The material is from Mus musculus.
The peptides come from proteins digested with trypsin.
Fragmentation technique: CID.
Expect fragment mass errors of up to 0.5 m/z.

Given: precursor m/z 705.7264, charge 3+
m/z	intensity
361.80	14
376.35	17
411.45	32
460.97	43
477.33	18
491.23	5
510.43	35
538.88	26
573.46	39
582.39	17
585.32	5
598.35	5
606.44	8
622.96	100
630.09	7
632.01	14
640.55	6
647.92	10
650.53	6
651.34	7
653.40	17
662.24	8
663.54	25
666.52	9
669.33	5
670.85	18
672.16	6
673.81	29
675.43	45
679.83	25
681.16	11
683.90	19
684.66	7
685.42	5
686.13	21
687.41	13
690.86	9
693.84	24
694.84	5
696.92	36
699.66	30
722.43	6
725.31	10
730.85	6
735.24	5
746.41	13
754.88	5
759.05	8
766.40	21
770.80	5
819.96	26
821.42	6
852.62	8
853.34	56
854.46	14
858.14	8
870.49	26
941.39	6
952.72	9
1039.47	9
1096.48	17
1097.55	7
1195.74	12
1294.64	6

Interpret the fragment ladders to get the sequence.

Precursor neutral mass is 2114.157 Da (m/z 705.7264, charge state 3+).

In the y series, reading runs from the C-terminus and begins at water plus a proton (19.018):
y1 376.35: +357.33 = K(+229.16)
y2 477.33: +100.98 = T
y3 606.44: +129.11 = E
y4 766.40: +159.96 = C(+57.02)
y5 853.34: +86.94 = S
y6 952.72: +99.38 = V
y7 1039.47: +86.75 = S
y8 1096.48: +57.01 = G
y9 1195.74: +99.26 = V
y10 1294.64: +98.90 = V
MH+ exceeds the last y ion by 820.52, corresponding to an unassigned stretch

b series from the N-terminal end, starting value H+ (1.007):
b? 585.32: +584.31 = an unassigned stretch
b? 722.43: +137.11 = H
b? 821.42: +98.99 = V

These singly charged ions give only part of the sequence: [584.31]HVVVGSVSC[Carbamidomethyl]ETK[TMT6plex].

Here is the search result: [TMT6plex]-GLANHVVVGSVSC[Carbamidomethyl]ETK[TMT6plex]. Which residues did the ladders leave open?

[TMT6plex]-GLAN weighs 584.349, for the gap of 584.31.
Peptide mass: 2114.156 Da (calculated).

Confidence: 0.99
Peaks accounted for:
ion	m/z
b5^2	361.80
y1	376.35
b6^2	411.45
b7^2	460.97
y2	477.33
b8^2	510.43
b9^2	538.88
b10-H2O^2	573.46
b10^2	582.39
b4	585.32
y9^2	598.35
y3	606.44
b11-H2O^2	622.96
b11^2	632.01
y10^2	647.92
b12-H2O^2	666.52
b12^2	675.43
precursor-H2O^3	699.66
b5	722.43
b13-H2O^2	746.41
y4	766.40
b14^2	819.96
b6	821.42
y5	853.34
y5 iso1	854.46
b15^2	870.49
y6	952.72
y7	1039.47
y8	1096.48
y8 iso1	1097.55
y9	1195.74
y10	1294.64